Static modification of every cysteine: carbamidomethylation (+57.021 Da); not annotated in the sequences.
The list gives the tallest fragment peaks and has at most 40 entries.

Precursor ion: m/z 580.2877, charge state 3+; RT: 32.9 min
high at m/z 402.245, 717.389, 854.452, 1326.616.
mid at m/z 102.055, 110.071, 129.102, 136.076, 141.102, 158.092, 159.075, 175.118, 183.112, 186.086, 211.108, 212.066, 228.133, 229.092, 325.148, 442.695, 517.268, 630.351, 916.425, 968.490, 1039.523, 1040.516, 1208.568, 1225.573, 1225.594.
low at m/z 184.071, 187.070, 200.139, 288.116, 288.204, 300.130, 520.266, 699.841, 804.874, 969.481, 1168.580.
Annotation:
175.118  y1
288.204  y2
402.245  y3
517.268  y4
630.351  y5
717.389  y6
854.452  y7
968.490  y8
1039.523  y9
520.266  y9^2
1168.580  y10
1225.594  y11
1326.616  y12
228.133  b2
158.092  y1-NH3
1208.568  y11-NH3
804.874  y15-NH3^2
211.108  b2-NH3
325.148  b3-NH3
200.139  a2
159.075  int(TG)
186.086  int(NA)
187.070  int(GE)
229.092  int(NN)
288.116  int(TGE)
300.130  int(NNA)
102.055  imm E
110.071  imm H
Candidate: INNATGEANHSLDNIR (prob. 0.99)
Theoretical neutral mass: 1737.8394 Da | Cleavages seen: 13 of 15 | From protein: Uncharacterized protein (HMPREF9195_00429, A0AA87NTM1) | Position in protein: 731-746 | Observed mass: 1737.841 Da | Order taken from the database: I1-N2, N3-A4

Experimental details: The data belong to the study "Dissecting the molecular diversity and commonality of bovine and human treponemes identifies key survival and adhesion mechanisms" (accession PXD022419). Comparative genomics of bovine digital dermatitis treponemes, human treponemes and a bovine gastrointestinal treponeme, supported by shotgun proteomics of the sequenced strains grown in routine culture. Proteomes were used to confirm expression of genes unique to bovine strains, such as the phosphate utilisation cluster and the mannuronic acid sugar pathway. Conditions of this sample: material: cell pellet. The digest was prepared with trypsin. The measurements were made on Q Exactive.